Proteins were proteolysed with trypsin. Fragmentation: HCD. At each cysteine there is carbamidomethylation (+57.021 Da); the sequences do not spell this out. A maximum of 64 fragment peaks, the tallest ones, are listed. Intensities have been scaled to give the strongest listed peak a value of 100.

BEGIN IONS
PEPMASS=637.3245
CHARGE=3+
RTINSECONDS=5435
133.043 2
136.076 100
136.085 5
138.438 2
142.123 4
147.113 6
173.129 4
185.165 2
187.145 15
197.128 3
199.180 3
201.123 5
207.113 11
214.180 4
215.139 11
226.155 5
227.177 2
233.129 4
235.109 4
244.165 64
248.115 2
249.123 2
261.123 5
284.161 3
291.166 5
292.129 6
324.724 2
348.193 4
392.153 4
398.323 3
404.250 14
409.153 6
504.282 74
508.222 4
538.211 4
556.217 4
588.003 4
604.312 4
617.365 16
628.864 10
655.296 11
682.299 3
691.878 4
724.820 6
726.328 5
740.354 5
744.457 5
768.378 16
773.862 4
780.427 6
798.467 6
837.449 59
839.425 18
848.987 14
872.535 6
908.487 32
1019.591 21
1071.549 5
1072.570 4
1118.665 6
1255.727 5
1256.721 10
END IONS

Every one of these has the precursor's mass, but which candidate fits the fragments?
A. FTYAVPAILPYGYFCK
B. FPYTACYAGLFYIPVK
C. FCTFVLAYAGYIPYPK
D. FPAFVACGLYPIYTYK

Answer: C

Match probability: 0.99
What each peak is: [(133.04, "imm(C(cam))"), (136.08, "imm(Y)"), (147.11, "y1"), (207.11, "int AY-CO"), (226.16, "y2-H2O"), (233.13, "int PY-CO"), (235.11, "int AY"), (244.17, "y2"), (249.12, "int TF"), (261.12, "int PY"), (292.13, "int YAG"), (348.19, "int TFV"), (409.15, "b3"), (504.28, "y4"), (508.22, "int CTFV"), (538.21, "b4-H2O"), (556.22, "b4"), (617.37, "y5"), (655.30, "b5"), (768.38, "b6"), (780.43, "y6"), (837.45, "y7"), (908.49, "y8"), (1071.55, "y9")]
Likely interfering peptide: ITTVIQHVFQNLILGSK [z=3] - b2 215.14, y3 291.17, y4 404.25, y7 744.46, y9 1019.59